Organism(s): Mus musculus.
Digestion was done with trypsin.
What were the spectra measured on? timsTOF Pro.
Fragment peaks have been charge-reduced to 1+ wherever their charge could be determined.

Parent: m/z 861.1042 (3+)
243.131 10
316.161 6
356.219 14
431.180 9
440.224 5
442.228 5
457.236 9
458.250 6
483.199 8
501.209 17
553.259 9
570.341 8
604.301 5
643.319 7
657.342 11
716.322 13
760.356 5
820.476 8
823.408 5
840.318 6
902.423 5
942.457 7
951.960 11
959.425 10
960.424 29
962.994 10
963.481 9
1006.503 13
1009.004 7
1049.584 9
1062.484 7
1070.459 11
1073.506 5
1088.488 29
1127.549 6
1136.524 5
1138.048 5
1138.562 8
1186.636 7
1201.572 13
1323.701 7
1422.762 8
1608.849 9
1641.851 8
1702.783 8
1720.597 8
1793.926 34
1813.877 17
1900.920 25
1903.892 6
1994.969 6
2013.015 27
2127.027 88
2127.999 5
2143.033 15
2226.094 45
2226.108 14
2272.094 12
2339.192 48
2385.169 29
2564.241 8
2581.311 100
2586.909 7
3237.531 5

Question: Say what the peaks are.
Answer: 243.131 (b2) | 356.219 (b3) | 440.224 (y4-NH3) | 570.341 (y5) | 657.342 (b6) | 820.476 (y7) | 823.408 (y21(3+)) | 962.994 (y16(2+)) | 1006.503 (b17(2+)) | 1049.584 (y9) | 1186.636 (y10) | 1323.701 (y11) | 1422.762 (y12) | 1608.849 (y13) | 1793.926 (y15) | 1994.969 (b17-NH3) | 2127.027 (y18) | 2226.094 (y19) | 2339.192 (y20) | 2581.311 (parent)

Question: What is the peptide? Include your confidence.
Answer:
  LELVDSMANWVHHTQHILPQGR | 99%